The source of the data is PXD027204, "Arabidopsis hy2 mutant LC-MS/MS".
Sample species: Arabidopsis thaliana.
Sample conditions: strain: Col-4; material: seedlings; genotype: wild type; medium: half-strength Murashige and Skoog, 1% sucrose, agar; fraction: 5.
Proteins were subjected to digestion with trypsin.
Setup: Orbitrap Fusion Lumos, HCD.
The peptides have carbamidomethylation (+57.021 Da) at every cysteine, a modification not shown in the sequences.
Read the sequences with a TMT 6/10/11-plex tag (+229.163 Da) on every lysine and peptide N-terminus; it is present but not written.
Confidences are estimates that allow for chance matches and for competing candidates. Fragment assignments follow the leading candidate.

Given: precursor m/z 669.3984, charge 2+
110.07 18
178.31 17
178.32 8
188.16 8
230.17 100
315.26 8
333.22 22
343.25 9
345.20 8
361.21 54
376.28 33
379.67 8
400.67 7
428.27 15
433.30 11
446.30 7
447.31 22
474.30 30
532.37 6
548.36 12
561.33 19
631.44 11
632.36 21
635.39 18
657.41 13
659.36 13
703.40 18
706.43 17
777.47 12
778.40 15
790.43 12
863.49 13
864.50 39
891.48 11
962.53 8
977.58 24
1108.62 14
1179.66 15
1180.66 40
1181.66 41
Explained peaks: y1 +K 376.28; y2 +A 447.31; y3 +T 548.36; y4 +S 635.39; y5 +A 706.43; y6 +A 777.47; y7 +S 864.50; y8 +I 977.58; b1 +M 361.21; b2 +I 474.30; b3 +S 561.33; b4 +A 632.36; b5 +A 703.40; b6 +S 790.43; b7 +T 891.48; b8 +A 962.53; a1 333.22; a2 446.30; intact tag 230.17
Match: MISAASTAK - confident
Modified residues: only the fixed ones
Formula: C52[13C]8H106N12[15N]2O17S
Calculated monoisotopic mass: 1336.7790 Da
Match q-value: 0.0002
Precursor neutral mass: 1336.782 Da
Order not fixed by the main ion series: none